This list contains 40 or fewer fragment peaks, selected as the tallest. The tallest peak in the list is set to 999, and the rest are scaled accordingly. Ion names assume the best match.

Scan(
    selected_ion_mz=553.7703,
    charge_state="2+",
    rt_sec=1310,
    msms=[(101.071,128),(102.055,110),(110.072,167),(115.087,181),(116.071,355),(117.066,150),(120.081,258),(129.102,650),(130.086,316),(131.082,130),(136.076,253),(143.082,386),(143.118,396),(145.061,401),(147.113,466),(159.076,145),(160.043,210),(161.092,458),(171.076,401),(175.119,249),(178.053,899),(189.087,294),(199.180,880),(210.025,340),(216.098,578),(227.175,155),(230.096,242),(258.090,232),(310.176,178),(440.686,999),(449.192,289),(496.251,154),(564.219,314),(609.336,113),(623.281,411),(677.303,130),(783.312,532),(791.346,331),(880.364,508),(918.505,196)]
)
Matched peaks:
  147.113 y_1 +K
  623.281 y_6
  783.312 y_7 +C(cam)
  880.364 y_8 +P
  440.686 y_8(2+)
  227.175 b_2 +LI
  129.102 y_1-H2O
  130.086 y_1-NH3
  199.180 a_2
Peptide: LIPC(cam)GGC(cam)TTK
Assignment confidence: probable, 90%
Not ruled out: -
Mods: carbamidomethylation on C4 and carbamidomethylation on C7
Monoisotopic mass: 1105.5260 Da
Mass error: +0.0 ppm
Cleavages seen: 4 of 9
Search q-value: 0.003
Residues the ladder does not order: G5-T9

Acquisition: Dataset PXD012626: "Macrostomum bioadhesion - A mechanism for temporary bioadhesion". Sampled organism(s): Macrostomum lignano. The sample: strain: DV1; material: adhesive footprints. Protease: trypsin. Acquisition details: instrument Q Exactive, fragmentation HCD.